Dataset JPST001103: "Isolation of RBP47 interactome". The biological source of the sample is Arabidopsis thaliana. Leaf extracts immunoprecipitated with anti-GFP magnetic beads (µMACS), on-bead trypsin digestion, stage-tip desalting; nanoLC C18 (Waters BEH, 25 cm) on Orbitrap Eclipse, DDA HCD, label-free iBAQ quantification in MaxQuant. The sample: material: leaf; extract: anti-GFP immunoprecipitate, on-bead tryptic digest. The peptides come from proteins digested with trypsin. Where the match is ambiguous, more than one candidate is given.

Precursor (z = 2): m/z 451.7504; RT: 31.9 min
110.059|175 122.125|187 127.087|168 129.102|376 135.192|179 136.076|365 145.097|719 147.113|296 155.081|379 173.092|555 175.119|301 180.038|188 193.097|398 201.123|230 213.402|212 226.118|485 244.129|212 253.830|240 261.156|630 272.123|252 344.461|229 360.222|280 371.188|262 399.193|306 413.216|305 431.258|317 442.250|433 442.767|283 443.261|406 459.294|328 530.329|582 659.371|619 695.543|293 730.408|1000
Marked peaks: 147.11 = y1 +K, 261.16 = y2 +N, 360.22 = y3 +V, 459.29 = y4 +V, 530.33 = y5 +A, 659.37 = y6 +E, 730.41 = y7 +A, 173.09 = b2 +AT, 244.13 = b3 +A, 129.10 = y1-H2O, 155.08 = b2-H2O, 226.12 = b3-H2O, 145.10 = a2, 272.12 = int(AEA)
Proposed peptide: ATAEAVVNK
Estimated confidence: 0.99
Modified residues: none | Theoretical neutral mass: 901.4869 Da | Error: -0.7 ppm | Share of listed intensity explained: 55% | Bond coverage: 7 of 8 | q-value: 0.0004 | Observed mass: 901.486 Da | Residues whose order the peaks leave open: A1-T2